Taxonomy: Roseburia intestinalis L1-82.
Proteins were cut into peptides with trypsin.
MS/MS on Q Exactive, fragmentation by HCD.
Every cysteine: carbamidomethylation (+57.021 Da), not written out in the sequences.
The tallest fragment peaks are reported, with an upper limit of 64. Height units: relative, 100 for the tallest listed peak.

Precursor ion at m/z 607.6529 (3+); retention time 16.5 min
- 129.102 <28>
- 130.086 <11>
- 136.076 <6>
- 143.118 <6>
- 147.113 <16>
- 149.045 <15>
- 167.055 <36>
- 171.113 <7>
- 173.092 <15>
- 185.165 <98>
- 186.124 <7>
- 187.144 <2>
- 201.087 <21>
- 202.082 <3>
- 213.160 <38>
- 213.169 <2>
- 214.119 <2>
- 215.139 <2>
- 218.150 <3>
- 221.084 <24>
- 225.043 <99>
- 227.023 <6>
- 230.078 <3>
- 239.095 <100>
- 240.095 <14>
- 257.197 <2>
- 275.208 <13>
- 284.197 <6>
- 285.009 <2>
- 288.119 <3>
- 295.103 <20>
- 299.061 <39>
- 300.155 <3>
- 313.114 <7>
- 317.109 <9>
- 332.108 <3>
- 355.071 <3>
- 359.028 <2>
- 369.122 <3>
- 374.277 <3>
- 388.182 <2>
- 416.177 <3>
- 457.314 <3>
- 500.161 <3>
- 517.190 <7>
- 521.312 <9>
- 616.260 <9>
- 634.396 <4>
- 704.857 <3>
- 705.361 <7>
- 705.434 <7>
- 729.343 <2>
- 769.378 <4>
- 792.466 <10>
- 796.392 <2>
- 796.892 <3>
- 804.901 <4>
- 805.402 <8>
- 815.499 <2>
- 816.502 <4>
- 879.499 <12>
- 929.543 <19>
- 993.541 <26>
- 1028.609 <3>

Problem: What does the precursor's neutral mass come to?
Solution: A neutral mass of 1819.937 Da follows from (m/z − 1.00728) × 3.

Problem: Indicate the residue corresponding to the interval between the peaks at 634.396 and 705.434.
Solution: The two peaks differ by 71.038; this matches alanine (A), residue mass 71.037.

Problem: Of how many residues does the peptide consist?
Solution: A total of 17 residues.

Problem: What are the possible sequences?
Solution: IVAESDNVNSSAIM(+15.99)VKK 99%

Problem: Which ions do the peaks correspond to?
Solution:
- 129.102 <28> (y1-H2O)
- 130.086 <11> (y1-NH3)
- 136.076 <6> (none)
- 143.118 <6> (none)
- 147.113 <16> (y1)
- 149.045 <15> (none)
- 167.055 <36> (none)
- 171.113 <7> (none)
- 173.092 <15> (none)
- 185.165 <98> (a2)
- 186.124 <7> (none)
- 187.144 <2> (none)
- 201.087 <21> (none)
- 202.082 <3> (none)
- 213.160 <38> (b2)
- 213.169 <2> (none)
- 214.119 <2> (none)
- 215.139 <2> (none)
- 218.150 <3> (none)
- 221.084 <24> (none)
- 225.043 <99> (none)
- 227.023 <6> (none)
- 230.078 <3> (none)
- 239.095 <100> (none)
- 240.095 <14> (none)
- 257.197 <2> (y2-H2O)
- 275.208 <13> (y2)
- 284.197 <6> (b3)
- 285.009 <2> (none)
- 288.119 <3> (internal AES)
- 295.103 <20> (none)
- 299.061 <39> (none)
- 300.155 <3> (internal VAE)
- 313.114 <7> (none)
- 317.109 <9> (internal SDN)
- 332.108 <3> (internal ESD)
- 355.071 <3> (none)
- 359.028 <2> (none)
- 369.122 <3> (none)
- 374.277 <3> (y3)
- 388.182 <2> (internal VNSS)
- 416.177 <3> (internal SDNV)
- 457.314 <3> (y4-CH4SO)
- 500.161 <3> (none)
- 517.190 <7> (none)
- 521.312 <9> (y4)
- 616.260 <9> (none)
- 634.396 <4> (y5)
- 704.857 <3> (y13^2)
- 705.361 <7> (none)
- 705.434 <7> (y6)
- 729.343 <2> (b7)
- 769.378 <4> (y14^2)
- 792.466 <10> (y7)
- 796.392 <2> (y15-NH3^2)
- 796.892 <3> (y15-NH3^2+i)
- 804.901 <4> (y15^2)
- 805.402 <8> (none)
- 815.499 <2> (y8-CH4SO)
- 816.502 <4> (none)
- 879.499 <12> (y8)
- 929.543 <19> (y9-CH4SO)
- 993.541 <26> (y9)
- 1028.609 <3> (y10-CH4SO)

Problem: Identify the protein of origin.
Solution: ABC transporter, substrate-binding protein, family 3 (RIL182_00217, C7GCP2), residues 231 to 247.

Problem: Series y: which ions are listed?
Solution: y1, y2, y3, y4, y5, y6, y7, y8, y9, y13, y14 and y15.

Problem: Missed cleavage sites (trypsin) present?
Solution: 1 missed: after K16.